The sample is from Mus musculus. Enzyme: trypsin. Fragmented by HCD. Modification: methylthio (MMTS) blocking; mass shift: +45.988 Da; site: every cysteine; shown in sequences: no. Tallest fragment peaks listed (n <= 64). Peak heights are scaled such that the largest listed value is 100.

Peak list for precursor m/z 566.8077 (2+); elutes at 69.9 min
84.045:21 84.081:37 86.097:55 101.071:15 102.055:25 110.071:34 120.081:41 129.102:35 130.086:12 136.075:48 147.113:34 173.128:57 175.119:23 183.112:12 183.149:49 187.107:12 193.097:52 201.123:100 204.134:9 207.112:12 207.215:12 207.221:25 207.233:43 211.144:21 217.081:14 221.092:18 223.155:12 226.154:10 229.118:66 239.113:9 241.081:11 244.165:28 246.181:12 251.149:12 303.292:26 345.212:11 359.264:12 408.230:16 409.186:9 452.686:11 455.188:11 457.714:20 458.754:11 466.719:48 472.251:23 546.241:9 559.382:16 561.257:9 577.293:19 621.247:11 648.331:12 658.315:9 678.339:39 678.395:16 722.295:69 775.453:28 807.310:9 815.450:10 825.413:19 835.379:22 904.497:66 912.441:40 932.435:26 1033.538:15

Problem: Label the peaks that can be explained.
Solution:
y1 +K 147.113
y2 +V 246.181
y3 +I 359.264
y5 +SL 559.382
y7 +SE 775.453
y8 +E 904.497
y9 +E 1033.538
b2 +VE 229.118
y1-H2O 129.102
y1-NH3 130.086
a2 201.123
E-H2O immonium 84.045
K-NH3 immonium 84.081
L/I immonium 86.097
E immonium 102.055

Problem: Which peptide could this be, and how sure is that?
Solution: VEESESLIVK - 99%

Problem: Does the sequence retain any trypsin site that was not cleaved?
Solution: No.

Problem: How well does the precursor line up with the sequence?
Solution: Theory gives m/z 566.8084; the error is then -1.3 ppm.

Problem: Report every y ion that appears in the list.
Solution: y1, y2, y3, y5, y7, y8 and y9.